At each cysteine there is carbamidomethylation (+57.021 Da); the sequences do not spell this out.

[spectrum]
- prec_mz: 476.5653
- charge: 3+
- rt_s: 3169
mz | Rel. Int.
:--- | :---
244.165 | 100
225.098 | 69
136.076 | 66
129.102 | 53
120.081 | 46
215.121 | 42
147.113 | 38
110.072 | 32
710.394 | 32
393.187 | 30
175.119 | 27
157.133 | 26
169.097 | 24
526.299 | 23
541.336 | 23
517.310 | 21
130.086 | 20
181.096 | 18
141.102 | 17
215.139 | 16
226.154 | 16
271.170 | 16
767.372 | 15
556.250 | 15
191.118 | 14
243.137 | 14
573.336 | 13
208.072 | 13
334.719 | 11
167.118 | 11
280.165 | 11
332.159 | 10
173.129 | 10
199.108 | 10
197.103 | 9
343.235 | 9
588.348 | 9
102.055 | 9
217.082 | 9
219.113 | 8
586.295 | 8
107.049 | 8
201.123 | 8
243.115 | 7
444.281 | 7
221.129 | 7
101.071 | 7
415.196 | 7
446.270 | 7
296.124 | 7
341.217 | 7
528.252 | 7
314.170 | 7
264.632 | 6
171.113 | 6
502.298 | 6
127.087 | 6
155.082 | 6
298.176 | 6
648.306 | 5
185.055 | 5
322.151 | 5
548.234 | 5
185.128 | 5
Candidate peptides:
- SHPAYTDDPTVPK 99%
Elemental formula: C63H94N16O22
Calculated monoisotopic mass: 1426.6729 Da
Precursor error: +0.8 ppm
Explained intensity: 49%
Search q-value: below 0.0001
Precursor neutral mass: 1426.674 Da
Order taken from the database: S1-H2, T6-D8
Assignments: 110.07 H immonium, 129.10 y1-H2O, 130.09 y1-NH3, 136.08 Y immonium, 147.11 y1, 197.10 a2, 225.10 b2, 226.15 y2-H2O, 244.17 y2, 271.17 y5++, 280.17 internal PTV-H2O, 298.18 internal PTV, 322.15 b3, 332.16 internal PAY, 343.24 y3, 393.19 b4, 444.28 y4, 528.25 a5, 541.34 y5, 548.23 internal PAYTD, 556.25 b5

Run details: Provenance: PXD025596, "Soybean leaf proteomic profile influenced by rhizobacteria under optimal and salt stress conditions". The sample was sourced from Glycine max. The proteins were cleaved with trypsin. Data were collected on Q Exactive HF.